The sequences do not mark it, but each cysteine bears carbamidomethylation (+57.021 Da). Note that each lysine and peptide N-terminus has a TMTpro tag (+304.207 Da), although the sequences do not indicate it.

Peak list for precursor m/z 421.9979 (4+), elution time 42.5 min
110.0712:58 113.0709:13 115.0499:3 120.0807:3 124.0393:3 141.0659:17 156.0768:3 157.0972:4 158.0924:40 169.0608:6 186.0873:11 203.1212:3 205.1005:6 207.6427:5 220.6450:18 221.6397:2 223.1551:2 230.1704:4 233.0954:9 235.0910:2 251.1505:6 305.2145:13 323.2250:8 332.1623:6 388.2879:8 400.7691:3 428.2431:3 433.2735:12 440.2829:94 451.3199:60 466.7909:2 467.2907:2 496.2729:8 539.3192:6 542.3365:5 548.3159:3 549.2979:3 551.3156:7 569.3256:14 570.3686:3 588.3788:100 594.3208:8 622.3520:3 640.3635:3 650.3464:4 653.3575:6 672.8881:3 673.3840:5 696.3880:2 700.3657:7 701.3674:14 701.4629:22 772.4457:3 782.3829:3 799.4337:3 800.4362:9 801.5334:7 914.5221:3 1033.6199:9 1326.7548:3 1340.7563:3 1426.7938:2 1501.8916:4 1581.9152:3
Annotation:
m/z 588.3788: y2
m/z 451.3199: y1
m/z 110.0712: imm. H
m/z 701.4629: y3
m/z 305.2145: intact tag
m/z 332.1623: internal-TMV
m/z 653.3575: b3
m/z 400.7691: y4^2
m/z 570.3686: y2-H2O
Best hit: NAYTMVLHK
Estimated confidence: 99%
Modifications: only the fixed ones
Molecular formula: C64[13C]14H127N15[15N]4O19S
Theoretical neutral mass: 1683.9627 Da
Precursor error: -0.1 ppm
Matched intensity: 38%
Bonds covered: 5 of 8
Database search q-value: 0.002
Protein: Cullin-3 (Cul3, B5DF89)
Location: 60-68
Taxon: Rattus norvegicus
Measured neutral mass: 1683.962 Da
Order taken from the database: N1-Y3, T4-M5

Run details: Species: Rattus norvegicus. Young adult (8 weeks) and aged (70 weeks) rats received ethanol or water by gavage every other day ten times, then were tested for spatial memory and behavioral flexibility. Hippocampal proteomes and phosphoproteomes were compared between ethanol- and water-treated rats within each age group using TMTpro multiplexing, with one plex per age group fractionated into many runs. Experimental condition: material: hippocampus; time: young adult (8 weeks old at start); tmt mix: ethanol gavage and water gavage rats; fraction: 17. Cleaved with trypsin. Source instrument: Q Exactive HF.